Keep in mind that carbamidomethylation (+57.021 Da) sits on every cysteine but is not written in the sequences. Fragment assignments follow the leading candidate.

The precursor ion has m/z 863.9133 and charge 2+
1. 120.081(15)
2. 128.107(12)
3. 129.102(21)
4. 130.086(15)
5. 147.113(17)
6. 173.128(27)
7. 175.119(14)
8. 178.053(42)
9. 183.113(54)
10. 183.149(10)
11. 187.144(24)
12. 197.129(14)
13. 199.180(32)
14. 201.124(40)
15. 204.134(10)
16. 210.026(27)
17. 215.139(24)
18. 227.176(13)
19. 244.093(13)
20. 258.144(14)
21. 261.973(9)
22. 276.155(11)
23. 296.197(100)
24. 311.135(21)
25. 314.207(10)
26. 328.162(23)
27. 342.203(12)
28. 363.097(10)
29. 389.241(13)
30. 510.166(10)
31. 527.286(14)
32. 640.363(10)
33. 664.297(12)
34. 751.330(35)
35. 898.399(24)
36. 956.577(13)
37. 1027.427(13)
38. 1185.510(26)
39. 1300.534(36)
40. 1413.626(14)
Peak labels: 147.113 [y(1) +K]; 276.155 [y(2) +E]; 389.241 [y(3) +L]; 664.297 [y(5) +CD]; 751.330 [y(6) +S]; 898.399 [y(7) +F]; 1185.510 [y(10) +GTE]; 1300.534 [y(11) +D]; 1413.626 [y(12) +L]; 201.124 [b(2) +VT]; 314.207 [b(3) +L]; 129.102 [y(1)-H2O]; 130.086 [y(1)-NH3]; 258.144 [y(2)-H2O]; 183.113 [b(2)-H2O]; 296.197 [b(3)-H2O]; 173.128 [a(2)]; 187.144 [internal-TL-CO]; 197.129 [internal-TL-H2O]; 199.180 [internal-LL-CO]; 215.139 [internal-TL]; 227.176 [internal-LL]; 342.203 [internal-LLD]; 363.097 [internal-SCD]; 510.166 [internal-FSCD]; 120.081 [F immonium]
Sequence: VTLLDGTEFSCDLEK (prob. 99%)
Modified residues: only the fixed ones
Chemical formula: C74H119N17O28S
Cleavages seen: 10 of 14
Observed mass: 1725.812 Da

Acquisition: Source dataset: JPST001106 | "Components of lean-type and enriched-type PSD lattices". The study purifies postsynaptic density lattices from rat forebrain synaptic plasma membranes using different octylglucoside detergent concentrations, giving enriched-type and lean-type preparations. Shotgun proteomics of detergent-soluble and insoluble fractions identifies a minimum essential cytoskeleton, tubulin-based, and associated non-essential proteins. Sample details: organism: Rattus norvegicus. Protease for the digest: trypsin. Which instrument and fragmentation? Q Exactive and HCD.